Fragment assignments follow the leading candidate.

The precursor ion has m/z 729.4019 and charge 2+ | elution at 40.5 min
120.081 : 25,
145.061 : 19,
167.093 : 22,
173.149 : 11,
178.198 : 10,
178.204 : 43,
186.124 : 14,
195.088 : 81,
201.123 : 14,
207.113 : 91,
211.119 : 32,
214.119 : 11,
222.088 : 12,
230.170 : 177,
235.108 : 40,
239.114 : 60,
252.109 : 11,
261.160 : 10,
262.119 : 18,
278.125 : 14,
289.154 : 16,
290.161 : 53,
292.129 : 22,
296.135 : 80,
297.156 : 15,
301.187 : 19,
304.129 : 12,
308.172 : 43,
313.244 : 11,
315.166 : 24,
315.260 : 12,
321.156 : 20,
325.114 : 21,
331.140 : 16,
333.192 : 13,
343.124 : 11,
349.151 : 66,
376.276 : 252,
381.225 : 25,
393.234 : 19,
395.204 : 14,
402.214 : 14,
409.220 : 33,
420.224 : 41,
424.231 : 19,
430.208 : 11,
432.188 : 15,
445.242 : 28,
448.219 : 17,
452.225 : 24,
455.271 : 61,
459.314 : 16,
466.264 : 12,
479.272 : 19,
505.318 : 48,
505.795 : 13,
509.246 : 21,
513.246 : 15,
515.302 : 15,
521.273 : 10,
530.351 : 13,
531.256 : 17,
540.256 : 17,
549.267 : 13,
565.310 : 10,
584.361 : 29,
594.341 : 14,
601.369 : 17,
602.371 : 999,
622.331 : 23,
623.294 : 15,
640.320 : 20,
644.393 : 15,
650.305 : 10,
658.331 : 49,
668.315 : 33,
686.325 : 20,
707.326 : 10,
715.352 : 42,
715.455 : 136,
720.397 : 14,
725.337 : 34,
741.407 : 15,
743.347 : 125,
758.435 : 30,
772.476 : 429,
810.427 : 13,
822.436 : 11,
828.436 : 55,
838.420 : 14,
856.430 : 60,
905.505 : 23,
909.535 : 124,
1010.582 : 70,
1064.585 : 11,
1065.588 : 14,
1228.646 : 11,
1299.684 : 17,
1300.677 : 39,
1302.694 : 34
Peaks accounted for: 376.276 -> y1, 505.318 -> y2, 602.371 -> y3, 715.455 -> y4, 772.476 -> y5, 909.535 -> y6, 455.271 -> y6^2, 1010.582 -> y7, 505.795 -> y7^2, 235.108 -> b2, 292.129 -> b3, 349.151 -> b4, 448.219 -> b5, 549.267 -> b6, 686.325 -> b7, 743.347 -> b8, 856.430 -> b9, 584.361 -> y3-18, 331.140 -> b4-18, 430.208 -> b5-18, 531.256 -> b6-18, 668.315 -> b7-18, 725.337 -> b8-18, 838.420 -> b9-18, 207.113 -> a2, 321.156 -> a4, 420.224 -> a5, 521.273 -> a6, 658.331 -> a7, 715.352 -> a8, 828.436 -> a9, 720.397 -> p-18^2, 167.093 -> int. HG-28, 195.088 -> int. HG, 201.123 -> int. VT, 211.119 -> int. TH-28, 214.119 -> int. GGV, 239.114 -> int. TH, 262.119 -> int. FGG, 278.125 -> int. THG-18, 296.135 -> int. THG, 308.172 -> int. HGL, 315.166 -> int. GGVT, 395.204 -> int. GVTH, 409.220 -> int. THGL, 120.081 -> F immonium, 230.170 -> whole tag
Sequence: SFGGVTHGLPEK(+229.16) - 99%
Calculated monoisotopic mass: 1456.7877 Da | Mass error: +1.0 ppm | Matched intensity: 79% | Bonds covered: 10 of 11 | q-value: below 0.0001 | Neutral mass: 1456.789 Da

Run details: The sample under study is from Mus musculus. Experimental condition: run type: fraction series; material: liver; genotype: Hlcs floxed; time: 24 h fasted; tmt mix: eGFP-injected control and iCre-injected Hlcs liver knockout; fraction: 15. Proteolytic enzyme: trypsin. Peptides were fragmented with HCD and the spectra were recorded on Orbitrap Fusion Lumos.